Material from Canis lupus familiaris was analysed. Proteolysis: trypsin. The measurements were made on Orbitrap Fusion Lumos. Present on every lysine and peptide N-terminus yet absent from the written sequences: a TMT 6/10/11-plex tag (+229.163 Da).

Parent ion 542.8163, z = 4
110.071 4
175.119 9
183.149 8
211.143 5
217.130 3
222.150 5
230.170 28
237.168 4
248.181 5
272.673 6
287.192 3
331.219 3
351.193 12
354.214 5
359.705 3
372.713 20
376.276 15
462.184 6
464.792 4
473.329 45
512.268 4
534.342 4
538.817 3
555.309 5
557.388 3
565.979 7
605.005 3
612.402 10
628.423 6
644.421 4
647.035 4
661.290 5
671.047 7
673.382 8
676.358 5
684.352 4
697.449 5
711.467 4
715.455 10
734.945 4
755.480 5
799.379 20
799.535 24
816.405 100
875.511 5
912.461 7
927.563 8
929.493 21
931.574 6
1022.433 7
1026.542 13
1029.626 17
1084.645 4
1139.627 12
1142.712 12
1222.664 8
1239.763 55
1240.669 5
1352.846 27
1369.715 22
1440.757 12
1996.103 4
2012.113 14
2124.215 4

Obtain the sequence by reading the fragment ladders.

The neutral mass calculated from the precursor m/z 542.8163 and charge 4+ is 2167.236 Da.

We read the y series from the C-terminus, starting from water plus a proton (19.018):
y1 376.276: +357.258 = K(+229.16)
y2 473.329: +97.053 = P
y? 799.535: +326.206 = an open gap
y? 1029.626: +230.091 = possibly E + T, or M + V
y? 1142.712: +113.086 = L/I
y? 1239.763: +97.051 = P
y? 1352.846: +113.083 = L/I
From the final y ion to the full peptide (MH+): 815.40 = an open gap

With a proton (1.007) as the starting point, the b ladder from the N-terminus reads:
b1 287.192: +286.185 = G with the terminal +229.16
b? 816.405: +529.213 = an open gap
b? 929.493: +113.088 = L/I
b? 1026.542: +97.049 = P
b? 1139.627: +113.085 = L/I
b? 1240.669: +101.042 = T
b? 1369.715: +129.046 = E
b? 1440.757: +71.042 = A

From b 1440.757, y 473.329 and the neutral mass: 255.16 = possibly R + V

Together the steps give G{529.213}LPLTEA{255.16}PK, with each open stretch written as its mass. L stands for leucine or isoleucine, which have the same mass.

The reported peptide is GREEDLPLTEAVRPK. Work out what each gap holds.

Gap 529.213 -> REED (529.213)
Gap 255.16 -> VR (255.170)
Whole peptide: calculated 2167.237 Da, measured 2167.236.

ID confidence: almost certain
Fragment annotation:
| m/z | ion |
|---|---|
| 376.276 | y_1 |
| 473.329 | y_2 |
| 237.168 | y_2²⁺ |
| 799.535 | y_5 |
| 464.792 | y_6²⁺ |
| 1029.626 | y_7 |
| 1142.712 | y_8 |
| 1239.763 | y_9 |
| 1352.846 | y_10 |
| 287.192 | b_1 |
| 222.150 | b_2²⁺ |
| 351.193 | b_4²⁺ |
| 816.405 | b_5 |
| 929.493 | b_6 |
| 1026.542 | b_7 |
| 1139.627 | b_8 |
| 1240.669 | b_9 |
| 1369.715 | b_10 |
| 1440.757 | b_11 |
| 565.979 | b_13³⁺ |
| 612.402 | y_3-NH3 |
| 711.467 | y_4-NH3 |
| 555.309 | b_3-NH3 |
| 684.352 | b_4-NH3 |
| 799.379 | b_5-NH3 |
| 912.461 | b_6-NH3 |
| 1222.664 | b_9-H2O |
| 676.358 | b_10-H2O²⁺ |
| 183.149 | internal LP-CO |
| 211.143 | internal LP |
| 512.268 | internal PLTEA |
| 230.170 | tag ion |